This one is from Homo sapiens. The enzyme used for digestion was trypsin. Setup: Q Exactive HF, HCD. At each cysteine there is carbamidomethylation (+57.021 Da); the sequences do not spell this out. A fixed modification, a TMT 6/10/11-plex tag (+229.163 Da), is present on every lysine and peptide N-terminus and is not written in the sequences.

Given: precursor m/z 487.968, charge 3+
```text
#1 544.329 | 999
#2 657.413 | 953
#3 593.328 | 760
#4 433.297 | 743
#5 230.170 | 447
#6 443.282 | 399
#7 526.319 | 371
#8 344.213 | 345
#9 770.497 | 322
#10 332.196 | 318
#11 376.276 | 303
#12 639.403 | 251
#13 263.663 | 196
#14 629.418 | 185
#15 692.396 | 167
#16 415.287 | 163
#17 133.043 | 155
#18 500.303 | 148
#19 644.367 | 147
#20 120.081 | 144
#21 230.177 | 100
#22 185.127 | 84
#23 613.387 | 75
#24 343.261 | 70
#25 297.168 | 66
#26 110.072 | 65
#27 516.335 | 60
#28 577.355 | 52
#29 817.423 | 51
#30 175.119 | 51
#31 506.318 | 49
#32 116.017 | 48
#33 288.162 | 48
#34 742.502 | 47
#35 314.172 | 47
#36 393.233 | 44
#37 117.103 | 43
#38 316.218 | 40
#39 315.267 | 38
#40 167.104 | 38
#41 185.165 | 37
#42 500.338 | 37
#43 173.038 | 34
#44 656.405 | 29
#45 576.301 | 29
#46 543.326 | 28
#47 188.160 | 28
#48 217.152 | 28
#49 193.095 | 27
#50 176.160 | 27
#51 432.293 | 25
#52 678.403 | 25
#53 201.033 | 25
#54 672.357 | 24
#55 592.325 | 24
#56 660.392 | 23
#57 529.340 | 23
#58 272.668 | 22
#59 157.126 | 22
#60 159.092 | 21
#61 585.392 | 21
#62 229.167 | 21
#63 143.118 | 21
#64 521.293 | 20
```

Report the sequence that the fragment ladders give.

The precursor sits at m/z 487.968 with charge 3+, so the neutral mass is 1460.882 Da.

Starting from water plus a proton (19.018), the y series reads from the C-terminus:
y1 376.276: +357.258 = K(+229.16)
y2 433.297: +57.021 = G
y3 593.328: +160.031 = C(+57.02)
y4 692.396: +99.068 = V
Taking the last y ion from MH+ leaves 769.49 = residues left unassigned

b series read N-terminus first; origin at a proton (1.007):
b1 344.213: +343.206 = N with the terminal +229.16
b2 443.282: +99.069 = V
b3 544.329: +101.047 = T
b4 657.413: +113.084 = L/I
b5 770.497: +113.084 = L/I

Match: NVTLLVCGK, calculated mass 1460.879 Da. The mass differences alone cannot distinguish L from I.

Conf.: near certain
Ions assigned: 376.276: y1, 433.297: y2, 217.152: y2++, 593.328: y3, 297.168: y3++, 692.396: y4, 344.213: b1, 443.282: b2, 544.329: b3, 657.413: b4, 770.497: b5, 576.301: y3-NH3, 526.319: b3-H2O, 639.403: b4-H2O, 316.218: a1, 415.287: a2, 516.335: a3, 629.418: a4, 742.502: a5, 133.043: imm(C(cam)), 230.170: cleaved tag